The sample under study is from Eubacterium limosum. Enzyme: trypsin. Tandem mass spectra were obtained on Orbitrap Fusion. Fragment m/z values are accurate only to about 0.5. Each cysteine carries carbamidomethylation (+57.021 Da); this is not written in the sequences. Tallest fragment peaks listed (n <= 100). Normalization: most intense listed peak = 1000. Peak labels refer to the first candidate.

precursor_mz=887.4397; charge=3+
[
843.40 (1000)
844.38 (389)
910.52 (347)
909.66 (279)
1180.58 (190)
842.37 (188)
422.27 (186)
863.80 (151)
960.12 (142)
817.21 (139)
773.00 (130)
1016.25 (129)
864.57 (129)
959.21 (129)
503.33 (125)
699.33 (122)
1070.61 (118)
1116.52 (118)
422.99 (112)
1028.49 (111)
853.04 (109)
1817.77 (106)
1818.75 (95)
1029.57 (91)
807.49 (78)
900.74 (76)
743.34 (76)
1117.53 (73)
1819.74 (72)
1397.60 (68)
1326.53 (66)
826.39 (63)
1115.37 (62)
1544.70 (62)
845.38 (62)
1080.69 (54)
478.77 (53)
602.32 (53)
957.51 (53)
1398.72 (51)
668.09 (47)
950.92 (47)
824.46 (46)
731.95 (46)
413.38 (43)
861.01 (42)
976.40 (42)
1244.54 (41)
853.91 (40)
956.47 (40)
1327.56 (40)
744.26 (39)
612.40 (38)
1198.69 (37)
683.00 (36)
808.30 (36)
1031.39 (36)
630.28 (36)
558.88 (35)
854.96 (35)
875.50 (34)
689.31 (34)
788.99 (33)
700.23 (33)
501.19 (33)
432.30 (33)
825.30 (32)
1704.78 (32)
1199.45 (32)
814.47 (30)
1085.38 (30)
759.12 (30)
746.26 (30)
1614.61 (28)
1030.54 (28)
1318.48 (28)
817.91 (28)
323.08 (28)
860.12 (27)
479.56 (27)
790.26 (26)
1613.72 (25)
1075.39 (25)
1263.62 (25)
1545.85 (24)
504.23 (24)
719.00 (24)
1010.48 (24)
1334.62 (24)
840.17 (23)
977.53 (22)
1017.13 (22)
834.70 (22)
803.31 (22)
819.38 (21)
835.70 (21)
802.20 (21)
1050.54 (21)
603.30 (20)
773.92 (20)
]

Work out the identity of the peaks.
432.30  y3 +EQR
503.33  y4 +A
602.32  y5 +V
689.31  y6 +S
746.26  y7 +G
843.40  y8 +P
422.27  y8^2
956.47  y9 +I
478.77  y9^2
1116.52  y10 +C
1263.62  y11 +F
1334.62  y12 +A
731.95  y13^2 +Q
817.21  y15^2 +GL
959.21  y18^2 +VGE
1016.25  y19^2 +I
1080.69  y20^2 +E
1244.54  y24^2
501.19  b6
630.28  b7 +E
743.34  b8 +I
842.37  b9 +V
1028.49  b11 +GE
1198.69  b13 +GL
1397.60  b15 +QA
699.33  b15^2
1544.70  b16 +F
773.00  b16^2
1704.78  b17 +C
853.04  b17^2
1817.77  b18 +I
909.66  b18^2
826.39  y8-NH3
824.46  b9-H2O
1010.48  b11-H2O
1180.58  b13-H2O
1070.61  b22-H2O^2
504.23  y4 iso1
603.30  y5 iso1
744.26  b8 iso1
844.38  y8 iso1
1029.57  b11 iso1
1117.53  y10 iso1
1398.72  b15 iso1
1545.85  b16 iso1
1818.75  b18 iso1

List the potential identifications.
TAADAAEIVGEGLQAFCIPGSVAEQR
Posterior probability: 0.99
Next best: none

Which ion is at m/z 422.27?
m/z 422.27: y8^2, the last 8 residues (PGSVAEQR), charge 2+.

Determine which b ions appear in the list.
b6, b7, b8, b9, b11, b13, b15, b16, b17 and b18.